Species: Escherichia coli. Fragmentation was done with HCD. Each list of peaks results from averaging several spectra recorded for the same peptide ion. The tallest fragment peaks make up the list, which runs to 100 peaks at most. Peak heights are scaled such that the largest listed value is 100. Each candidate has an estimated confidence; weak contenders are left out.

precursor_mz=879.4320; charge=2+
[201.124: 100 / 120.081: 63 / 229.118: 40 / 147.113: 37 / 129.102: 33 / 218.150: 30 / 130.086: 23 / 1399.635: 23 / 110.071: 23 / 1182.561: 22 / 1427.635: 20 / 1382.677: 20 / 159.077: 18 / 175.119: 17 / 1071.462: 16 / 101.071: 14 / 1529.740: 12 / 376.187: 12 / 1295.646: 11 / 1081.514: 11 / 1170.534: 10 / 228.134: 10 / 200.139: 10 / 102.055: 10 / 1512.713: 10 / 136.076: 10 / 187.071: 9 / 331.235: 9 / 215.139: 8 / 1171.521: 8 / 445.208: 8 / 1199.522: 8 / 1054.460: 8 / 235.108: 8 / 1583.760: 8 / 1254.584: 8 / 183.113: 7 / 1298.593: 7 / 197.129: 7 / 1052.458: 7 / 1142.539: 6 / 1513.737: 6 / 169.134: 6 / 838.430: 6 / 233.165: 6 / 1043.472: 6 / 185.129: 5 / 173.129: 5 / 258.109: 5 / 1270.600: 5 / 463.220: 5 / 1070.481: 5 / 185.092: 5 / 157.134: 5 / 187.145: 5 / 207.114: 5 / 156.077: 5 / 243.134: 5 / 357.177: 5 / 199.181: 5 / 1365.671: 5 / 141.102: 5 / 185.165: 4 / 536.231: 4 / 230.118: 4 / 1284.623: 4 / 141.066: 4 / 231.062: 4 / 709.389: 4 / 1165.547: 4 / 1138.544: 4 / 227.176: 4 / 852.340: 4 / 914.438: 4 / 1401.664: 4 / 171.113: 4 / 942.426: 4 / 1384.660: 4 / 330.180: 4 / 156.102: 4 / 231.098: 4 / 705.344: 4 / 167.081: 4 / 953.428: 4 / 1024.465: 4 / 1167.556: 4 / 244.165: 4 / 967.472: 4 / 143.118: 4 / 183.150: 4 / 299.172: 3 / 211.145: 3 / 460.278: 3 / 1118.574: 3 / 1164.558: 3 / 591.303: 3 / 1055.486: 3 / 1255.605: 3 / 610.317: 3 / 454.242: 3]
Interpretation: DIFSLTNEEVQELAK plus a sodium ion in place of a proton (+21.982 Da), site not determined 99%
Protein: Phosphoenolpyruvate synthase (ppsA, P23538)
Residues: 290-304
Organism: Escherichia coli
Annotated peaks:
- 201.124: a2
- 120.081: imm(F)
- 229.118: b2
- 147.113: y1
- 129.102: y1-H2O
- 218.150: y2
- 130.086: y1-NH3
- 1399.635: a12
- 1182.561: y10
- 1427.635: b12
- 1382.677: y12
- 1071.462: b9
- 101.071: imm(Q)
- 1529.740: y13
- 376.187: b3
- 1295.646: y11
- 1081.514: y9
- 1170.534: b10
- 228.134: VQ internal
- 200.139: y2-H2O
- 102.055: imm(E)
- 1512.713: y13-NH3
- 331.235: y3
- 215.139: LT internal
- 1171.521: b10 isotope
- 445.208: b4-H2O
- 235.108: FS internal
- 1298.593: b11
- 197.129: LT-H2O internal
- 1142.539: a10
- 1513.737: y13-NH3 isotope
- 838.430: y7
- 1043.472: a9
- 185.129: LA internal
- 258.109: QE internal
- 1270.600: a11
- 463.220: b4
- 157.134: LA-CO internal
- 187.145: LT-CO internal
- 207.114: FS-CO internal
- 243.134: EL internal
- 357.177: VQE internal
- 230.118: QE-CO internal
- 1165.547: y10-NH3
- 967.472: y8
- 460.278: y4
- 1164.558: y10-H2O